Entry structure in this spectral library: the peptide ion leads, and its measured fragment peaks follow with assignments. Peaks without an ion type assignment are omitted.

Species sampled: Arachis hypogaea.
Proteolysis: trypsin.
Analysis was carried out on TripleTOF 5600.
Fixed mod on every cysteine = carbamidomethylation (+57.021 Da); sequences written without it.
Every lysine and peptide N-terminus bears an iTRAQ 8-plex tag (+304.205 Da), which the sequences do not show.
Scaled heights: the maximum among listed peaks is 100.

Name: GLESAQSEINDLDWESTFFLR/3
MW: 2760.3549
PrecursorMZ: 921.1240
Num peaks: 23
159.0922 63 immonium W
175.1183 100 y1
288.2021 28 y2
362.2281 53 b1
435.2728 25 y3
447.3263 40 a2
475.3222 33 b2
582.3328 49 y4
604.3541 73 b3
673.3796 38 b4-H2O
683.3779 31 y5
762.4271 66 b5
770.4316 37 y6
881.4458 28 y7-H2O
890.4975 42 b6
899.4637 100 y7
959.5056 44 b7-H2O
977.5181 35 b7
1085.5472 37 y8
1106.5488 70 b8
1200.5677 63 y9
1313.6653 32 y10
1428.6940 25 y11
Chance of being right: 0.99